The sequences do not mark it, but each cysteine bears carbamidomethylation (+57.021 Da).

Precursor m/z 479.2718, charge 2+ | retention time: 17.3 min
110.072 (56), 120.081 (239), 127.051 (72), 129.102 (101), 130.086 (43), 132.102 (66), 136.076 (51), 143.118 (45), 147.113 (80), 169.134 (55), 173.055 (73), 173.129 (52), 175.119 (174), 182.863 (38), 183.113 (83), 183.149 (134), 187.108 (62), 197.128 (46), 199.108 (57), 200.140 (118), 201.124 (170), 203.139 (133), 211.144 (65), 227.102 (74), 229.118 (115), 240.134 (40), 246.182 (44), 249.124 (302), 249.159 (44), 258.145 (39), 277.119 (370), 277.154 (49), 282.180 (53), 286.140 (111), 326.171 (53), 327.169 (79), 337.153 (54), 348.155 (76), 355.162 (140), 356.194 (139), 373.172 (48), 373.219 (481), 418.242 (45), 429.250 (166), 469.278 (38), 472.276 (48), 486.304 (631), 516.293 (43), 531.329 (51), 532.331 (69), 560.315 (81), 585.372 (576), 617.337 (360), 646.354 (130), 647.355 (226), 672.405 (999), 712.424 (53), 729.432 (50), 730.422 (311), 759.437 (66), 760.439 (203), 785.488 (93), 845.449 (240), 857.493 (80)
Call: GDLSVLPTR
Estimated confidence: almost certain, 99%
Modified residues: none
Mass error: -0.1 ppm
Backbone bonds with an ion: 6 of 8
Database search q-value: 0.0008
Neutral mass: 956.529 Da
Order not fixed by the main ion series: G1-D2, P7-T8
Assigned peaks: y(6) at 672.41, y(4) at 486.30, y(5) at 585.37, y(3) at 373.22, y(1) at 175.12, b(4)-H2O at 355.16, y(3)-NH3 at 356.19, b(3) at 286.14, y(7) at 785.49, b(2) at 173.06, b(4) at 373.17, a(3) at 258.15, y(4)-NH3 at 469.28

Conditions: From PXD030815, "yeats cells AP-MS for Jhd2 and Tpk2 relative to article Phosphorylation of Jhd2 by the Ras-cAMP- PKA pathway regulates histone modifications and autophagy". The material is from Saccharomyces cerevisiae. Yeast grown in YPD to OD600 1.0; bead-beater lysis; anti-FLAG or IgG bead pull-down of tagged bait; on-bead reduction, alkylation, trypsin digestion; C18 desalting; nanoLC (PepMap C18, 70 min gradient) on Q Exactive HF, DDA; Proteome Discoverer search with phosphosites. Sample details: material: affinity-purified protein complexes from cell lysate; medium: YPD rich medium; time: grown to OD600 1.0; extract: anti-FLAG or IgG bead affinity purification, on-bead trypsin digest. The protein sample was treated with trypsin for digestion. Instrument: Q Exactive HF, HCD.